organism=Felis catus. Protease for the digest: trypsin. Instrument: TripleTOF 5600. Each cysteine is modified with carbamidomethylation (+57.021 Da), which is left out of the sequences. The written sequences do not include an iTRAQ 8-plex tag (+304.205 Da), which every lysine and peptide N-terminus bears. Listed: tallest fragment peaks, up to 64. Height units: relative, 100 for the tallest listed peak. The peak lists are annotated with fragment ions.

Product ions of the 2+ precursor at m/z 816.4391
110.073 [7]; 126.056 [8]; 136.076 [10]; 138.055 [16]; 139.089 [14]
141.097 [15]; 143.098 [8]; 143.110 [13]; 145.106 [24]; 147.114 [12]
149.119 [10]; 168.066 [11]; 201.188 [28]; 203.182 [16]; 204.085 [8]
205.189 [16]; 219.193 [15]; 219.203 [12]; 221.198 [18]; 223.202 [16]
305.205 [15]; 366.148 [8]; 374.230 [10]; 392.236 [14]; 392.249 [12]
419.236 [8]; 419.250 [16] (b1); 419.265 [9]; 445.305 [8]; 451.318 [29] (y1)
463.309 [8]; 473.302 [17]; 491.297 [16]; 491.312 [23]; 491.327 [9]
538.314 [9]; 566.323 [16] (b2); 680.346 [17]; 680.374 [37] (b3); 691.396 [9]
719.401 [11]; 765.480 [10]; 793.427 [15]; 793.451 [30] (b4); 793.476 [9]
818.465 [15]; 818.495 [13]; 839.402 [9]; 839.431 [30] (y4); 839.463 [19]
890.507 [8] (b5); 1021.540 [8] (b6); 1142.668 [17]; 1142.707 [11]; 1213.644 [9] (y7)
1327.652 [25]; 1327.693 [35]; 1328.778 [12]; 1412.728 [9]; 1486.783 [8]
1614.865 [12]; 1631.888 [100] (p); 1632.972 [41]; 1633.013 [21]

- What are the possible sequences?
  NFNLPMCK, probability 0.99

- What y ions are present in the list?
  y1, y4 and y7.

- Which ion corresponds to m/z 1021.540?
  m/z 1021.540 = b6; the first 6 residues (NFNLPM), charge 1+.

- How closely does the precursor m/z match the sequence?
  The calculated m/z is 816.4465, so the error is -9.1 ppm.

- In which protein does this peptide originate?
  Succinyl-CoA:3-ketoacid-coenzyme A transferase (OXCT1, A0ABI7Z1F6), residues 229 to 236.